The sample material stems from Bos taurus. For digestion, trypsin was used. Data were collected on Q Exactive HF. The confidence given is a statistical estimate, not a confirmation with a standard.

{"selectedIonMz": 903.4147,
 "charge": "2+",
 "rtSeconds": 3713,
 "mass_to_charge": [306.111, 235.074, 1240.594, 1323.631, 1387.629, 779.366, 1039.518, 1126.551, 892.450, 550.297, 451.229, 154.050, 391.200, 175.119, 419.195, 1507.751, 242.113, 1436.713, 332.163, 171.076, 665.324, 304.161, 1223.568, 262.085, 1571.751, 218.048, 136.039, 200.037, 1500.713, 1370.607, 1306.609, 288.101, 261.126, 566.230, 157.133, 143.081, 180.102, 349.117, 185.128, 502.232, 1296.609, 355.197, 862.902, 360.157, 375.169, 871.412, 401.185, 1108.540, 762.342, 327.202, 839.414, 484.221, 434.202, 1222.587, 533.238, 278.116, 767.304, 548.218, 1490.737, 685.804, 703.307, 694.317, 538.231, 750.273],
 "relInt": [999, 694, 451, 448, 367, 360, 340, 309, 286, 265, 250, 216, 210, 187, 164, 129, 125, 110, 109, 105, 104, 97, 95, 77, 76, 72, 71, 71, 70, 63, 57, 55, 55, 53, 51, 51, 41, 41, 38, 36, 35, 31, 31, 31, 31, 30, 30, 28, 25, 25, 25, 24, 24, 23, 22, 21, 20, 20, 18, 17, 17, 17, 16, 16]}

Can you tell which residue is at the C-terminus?
Residue: arginine (R).

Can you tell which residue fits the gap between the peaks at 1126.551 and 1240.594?
The gap comes to 114.043. The residue that fits is asparagine (N), residue mass 114.043.

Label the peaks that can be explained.
m/z 175.12: y1
m/z 304.16: y2
m/z 451.23: y3
m/z 892.45: y7
m/z 1039.52: y8
m/z 1126.55: y9
m/z 1240.59: y10
m/z 1387.63: y11
m/z 694.32: y11^2+
m/z 1500.71: y12
m/z 306.11: b3
m/z 419.20: b4
m/z 566.23: b5
m/z 767.30: b7
m/z 434.20: y3-17
m/z 1108.54: y9-18
m/z 1222.59: y10-18
m/z 1223.57: y10-17
m/z 1323.63: y11-64
m/z 1370.61: y11-17
m/z 685.80: y11-17^2+
m/z 1436.71: y12-64
m/z 242.11: b3-64
m/z 288.10: b3-18
m/z 355.20: b4-64
m/z 401.19: b4-18
m/z 502.23: b5-64
m/z 548.22: b5-18
m/z 703.31: b7-64
m/z 750.27: b7-17
m/z 278.12: a3
m/z 391.20: a4
m/z 871.41: precursor-64^2+
m/z 235.07: M(+15.99)S internal
m/z 261.13: IM(+15.99) internal
m/z 262.09: M(+15.99)N internal
m/z 349.12: M(+15.99)NS internal
m/z 375.17: IM(+15.99)N internal

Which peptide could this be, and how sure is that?
AM(+15.99)SIM(+15.99)NSFVNDLFER (0.99)

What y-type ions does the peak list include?
y1, y2, y3, y7, y8, y9, y10, y11 and y12.

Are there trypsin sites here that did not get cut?
None were missed.

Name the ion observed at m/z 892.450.
The peak at m/z 892.450 belongs to y7, i.e. the last 7 residues (VNDLFER), charge 1+.